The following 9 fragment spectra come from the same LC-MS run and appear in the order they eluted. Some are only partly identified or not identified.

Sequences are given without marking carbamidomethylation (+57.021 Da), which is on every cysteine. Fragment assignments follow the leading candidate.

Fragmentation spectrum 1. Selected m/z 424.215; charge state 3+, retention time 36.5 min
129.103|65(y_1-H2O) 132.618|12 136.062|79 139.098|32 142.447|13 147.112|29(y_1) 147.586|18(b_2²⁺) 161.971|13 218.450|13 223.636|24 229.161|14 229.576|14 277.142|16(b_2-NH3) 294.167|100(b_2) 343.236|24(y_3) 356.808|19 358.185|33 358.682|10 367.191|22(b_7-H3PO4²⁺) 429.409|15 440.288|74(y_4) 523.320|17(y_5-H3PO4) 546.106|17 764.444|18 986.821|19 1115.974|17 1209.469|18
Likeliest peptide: RHPTGTT[Phospho]PPVK - 0.80; else RHPTGT[Phospho]TPPVK - 0.10; else RHPT[Phospho]GTTPPVK - 0.10

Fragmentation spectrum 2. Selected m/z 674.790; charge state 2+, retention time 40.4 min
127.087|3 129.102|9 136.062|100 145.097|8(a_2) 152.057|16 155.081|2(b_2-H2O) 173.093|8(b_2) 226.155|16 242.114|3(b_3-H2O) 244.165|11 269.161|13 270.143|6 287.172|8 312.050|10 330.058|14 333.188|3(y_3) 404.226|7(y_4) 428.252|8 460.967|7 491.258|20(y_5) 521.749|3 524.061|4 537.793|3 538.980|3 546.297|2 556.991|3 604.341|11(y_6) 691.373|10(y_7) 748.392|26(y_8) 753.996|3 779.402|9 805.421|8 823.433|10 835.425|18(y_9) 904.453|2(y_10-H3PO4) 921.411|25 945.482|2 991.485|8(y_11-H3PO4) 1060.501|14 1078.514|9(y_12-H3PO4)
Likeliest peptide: ATSSS[Phospho]SGSLSATGR - 0.50; else ATSS[Phospho]SSGSLSATGR - 0.30; else ATS[Phospho]SSSGSLSATGR - 0.15

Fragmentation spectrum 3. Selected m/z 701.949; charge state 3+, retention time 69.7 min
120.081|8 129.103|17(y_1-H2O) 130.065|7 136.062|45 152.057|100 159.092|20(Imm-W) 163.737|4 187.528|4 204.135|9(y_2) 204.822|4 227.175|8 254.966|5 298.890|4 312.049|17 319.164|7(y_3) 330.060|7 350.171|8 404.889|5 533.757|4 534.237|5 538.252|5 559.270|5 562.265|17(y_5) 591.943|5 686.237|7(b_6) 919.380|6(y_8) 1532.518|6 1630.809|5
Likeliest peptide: KSS[Phospho]TSDWPTDNQDGWDGK - 0.25; else KS[Phospho]STSDWPTDNQDGWDGK - 0.25; else KSSTS[Phospho]DWPTDNQDGWDGK - 0.20; else KSST[Phospho]SDWPTDNQDGWDGK - 0.15

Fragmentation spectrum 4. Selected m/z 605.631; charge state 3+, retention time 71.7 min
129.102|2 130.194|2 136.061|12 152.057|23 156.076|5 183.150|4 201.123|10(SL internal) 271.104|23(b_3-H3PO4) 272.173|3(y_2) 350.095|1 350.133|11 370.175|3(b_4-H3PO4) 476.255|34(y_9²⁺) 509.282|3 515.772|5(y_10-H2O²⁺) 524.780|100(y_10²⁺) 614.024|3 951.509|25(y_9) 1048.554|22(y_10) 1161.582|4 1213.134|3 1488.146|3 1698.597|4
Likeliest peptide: SNS[Phospho]VSLVPPGSSHTLPR - 0.45; else S[Phospho]NSVSLVPPGSSHTLPR - 0.35; else SNSVS[Phospho]LVPPGSSHTLPR - 0.10

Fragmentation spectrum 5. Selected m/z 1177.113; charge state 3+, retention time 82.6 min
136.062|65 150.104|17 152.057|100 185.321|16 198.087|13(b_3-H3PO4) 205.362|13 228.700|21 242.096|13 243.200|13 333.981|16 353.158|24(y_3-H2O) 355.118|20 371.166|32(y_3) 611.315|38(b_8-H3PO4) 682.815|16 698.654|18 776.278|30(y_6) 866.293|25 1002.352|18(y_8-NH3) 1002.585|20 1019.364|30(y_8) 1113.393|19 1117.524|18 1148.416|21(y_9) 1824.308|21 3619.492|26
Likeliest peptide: GAS[Phospho]AATGIPLESDEDSNDNDNDIENENCMHTN - 0.30; else GASAAT[Phospho]GIPLESDEDSNDNDNDIENENCMHTN - 0.15; else GASAATGIPLES[Phospho]DEDSNDNDNDIENENCMHTN - 0.05; else GASAATGIPLESDEDS[Phospho]NDNDNDIENENCMHTN - 0.05

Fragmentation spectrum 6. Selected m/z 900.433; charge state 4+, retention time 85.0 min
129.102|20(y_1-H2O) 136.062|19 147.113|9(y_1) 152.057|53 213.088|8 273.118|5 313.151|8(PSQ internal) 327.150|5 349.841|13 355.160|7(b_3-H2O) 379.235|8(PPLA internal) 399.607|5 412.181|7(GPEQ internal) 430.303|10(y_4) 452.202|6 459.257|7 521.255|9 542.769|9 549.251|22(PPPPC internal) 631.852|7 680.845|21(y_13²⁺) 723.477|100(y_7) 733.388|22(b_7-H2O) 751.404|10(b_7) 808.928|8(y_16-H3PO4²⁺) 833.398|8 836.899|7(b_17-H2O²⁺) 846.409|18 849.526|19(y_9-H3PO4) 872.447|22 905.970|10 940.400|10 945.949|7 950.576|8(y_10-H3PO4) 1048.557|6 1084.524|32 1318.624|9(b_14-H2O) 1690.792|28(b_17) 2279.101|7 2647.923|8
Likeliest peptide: EDKPPLAPSGGTEGPEQPPPPCPSQTGS[Phospho]PPVGLIK - 0.90
Share of listed intensity explained: 54% | Backbone bonds with an ion: 6 of 34

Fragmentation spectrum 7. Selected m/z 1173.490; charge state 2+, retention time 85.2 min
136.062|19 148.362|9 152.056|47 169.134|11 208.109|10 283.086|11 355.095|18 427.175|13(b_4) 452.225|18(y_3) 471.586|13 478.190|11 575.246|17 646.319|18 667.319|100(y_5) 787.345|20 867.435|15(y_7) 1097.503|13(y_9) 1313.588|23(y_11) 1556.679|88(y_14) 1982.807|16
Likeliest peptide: [Gln->pyro-Glu]-QIDSS[Phospho]PVGGETDETTVSQNYR - 0.85
Share of listed intensity explained: 55% | Backbone bonds with an ion: 7 of 20

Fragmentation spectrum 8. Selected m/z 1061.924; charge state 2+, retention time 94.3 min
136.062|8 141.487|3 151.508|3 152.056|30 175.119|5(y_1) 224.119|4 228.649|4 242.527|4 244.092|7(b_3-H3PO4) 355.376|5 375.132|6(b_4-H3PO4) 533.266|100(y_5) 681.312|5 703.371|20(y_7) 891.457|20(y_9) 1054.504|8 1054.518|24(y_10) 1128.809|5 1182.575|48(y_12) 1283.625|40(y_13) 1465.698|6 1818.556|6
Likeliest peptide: SSS[Phospho]MS[Phospho]SLTGAYTSGIPSSSR - 0.20; else SS[Phospho]SMS[Phospho]SLTGAYTSGIPSSSR - 0.15; else SSS[Phospho]MSS[Phospho]LTGAYTSGIPSSSR - 0.15; else S[Phospho]SSMS[Phospho]SLTGAYTSGIPSSSR - 0.15

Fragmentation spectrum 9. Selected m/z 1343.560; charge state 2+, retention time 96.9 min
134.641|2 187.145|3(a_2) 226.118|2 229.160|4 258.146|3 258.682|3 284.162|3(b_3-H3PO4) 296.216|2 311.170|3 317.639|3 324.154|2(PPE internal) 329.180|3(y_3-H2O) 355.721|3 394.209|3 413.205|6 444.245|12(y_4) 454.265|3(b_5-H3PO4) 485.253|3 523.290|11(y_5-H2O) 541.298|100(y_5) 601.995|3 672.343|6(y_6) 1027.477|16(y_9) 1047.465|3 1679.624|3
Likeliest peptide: TLS[Phospho]VAAAFNEDEDSEPEEMPPEAK - 0.45; else TLSVAAAFNEDEDS[Phospho]EPEEMPPEAK - 0.30; else T[Phospho]LSVAAAFNEDEDSEPEEMPPEAK - 0.15

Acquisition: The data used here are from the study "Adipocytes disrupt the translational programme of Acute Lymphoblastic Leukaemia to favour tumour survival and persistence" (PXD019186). Sampled organism(s): Homo sapiens. Proteolysis: trypsin. The peptides were measured on Q Exactive.